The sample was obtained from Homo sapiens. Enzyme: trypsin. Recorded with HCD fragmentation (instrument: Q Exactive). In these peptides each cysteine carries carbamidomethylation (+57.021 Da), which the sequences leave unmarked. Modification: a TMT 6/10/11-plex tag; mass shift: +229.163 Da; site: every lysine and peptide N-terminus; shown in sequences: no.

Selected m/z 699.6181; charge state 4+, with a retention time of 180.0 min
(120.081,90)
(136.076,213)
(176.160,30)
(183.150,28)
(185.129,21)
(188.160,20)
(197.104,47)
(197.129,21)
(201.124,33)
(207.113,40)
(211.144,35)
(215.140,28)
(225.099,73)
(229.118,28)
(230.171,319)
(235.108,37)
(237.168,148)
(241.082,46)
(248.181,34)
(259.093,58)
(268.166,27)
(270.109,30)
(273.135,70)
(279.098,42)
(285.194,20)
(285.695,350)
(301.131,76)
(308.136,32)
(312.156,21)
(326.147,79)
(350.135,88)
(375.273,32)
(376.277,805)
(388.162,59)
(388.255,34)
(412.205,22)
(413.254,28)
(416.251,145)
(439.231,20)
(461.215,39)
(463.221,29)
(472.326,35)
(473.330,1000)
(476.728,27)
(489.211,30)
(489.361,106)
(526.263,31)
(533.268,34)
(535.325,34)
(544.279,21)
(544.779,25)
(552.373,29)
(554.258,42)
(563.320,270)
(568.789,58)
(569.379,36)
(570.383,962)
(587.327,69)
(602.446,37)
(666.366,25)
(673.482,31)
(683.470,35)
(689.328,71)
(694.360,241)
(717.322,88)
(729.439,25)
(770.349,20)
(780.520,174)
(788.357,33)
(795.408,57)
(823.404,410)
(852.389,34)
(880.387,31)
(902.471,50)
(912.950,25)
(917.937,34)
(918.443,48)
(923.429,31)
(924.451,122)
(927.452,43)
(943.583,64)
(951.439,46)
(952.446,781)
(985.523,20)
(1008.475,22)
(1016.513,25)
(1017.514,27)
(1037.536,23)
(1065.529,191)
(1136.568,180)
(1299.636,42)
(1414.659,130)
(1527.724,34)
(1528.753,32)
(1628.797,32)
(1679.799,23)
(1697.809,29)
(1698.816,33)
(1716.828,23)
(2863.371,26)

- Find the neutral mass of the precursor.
  Applying (m/z − 1.00728) × 4 yields 2794.443 Da.

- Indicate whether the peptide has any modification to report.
  The answer is no.

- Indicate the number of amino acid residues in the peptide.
  Length: 19 residues.

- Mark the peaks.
  y1	376.277
y2	473.330
y2^2	237.168
y3	570.383
y3^2	285.695
y4	683.470
y5	780.520
y6	943.583
b1	416.251
b2	563.320
b3	694.360
b4	823.404
b5	952.446
b6	1065.529
b7	1136.568
b8	1299.636
b9	1414.659
b11	1628.797
b14^2	1008.475
y3-18	552.373
b12-18	1697.809
b13-18^2	917.937
a1	388.255
a2	535.325
a3	666.366
a4	795.408
a5	924.451
a6	1037.536
internal PL-28	183.150
internal IA	185.129
internal SH-28	197.104
internal IT-18	197.129
internal DI-28	201.124
internal AY-28	207.113
internal PL	211.144
internal IT	215.140
internal SH	225.099
internal DI	229.118
internal AY	235.108
internal EE-18	241.082
internal EE	259.093
internal HY-28	273.135
internal YD	279.098
internal HY	301.131
internal TSH-18	308.136
internal TSH	326.147
internal AYD	350.135
internal SHY	388.162
internal ITSH	439.231
internal IAYD	463.221
internal TSHY	489.211
immonium F	120.081
immonium Y	136.076
tag ion	230.171
b13-18^2 iso1	918.443
b12-18 iso1	1698.816

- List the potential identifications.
  WFMEEIAYDITSHYPLPPK
Certainty: almost certain

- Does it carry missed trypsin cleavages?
  None were missed.

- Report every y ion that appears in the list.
  y1, y2, y3, y4, y5 and y6.

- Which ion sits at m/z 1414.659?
  m/z 1414.659: b9, the first 9 residues (WFMEEIAYD), charge 1+.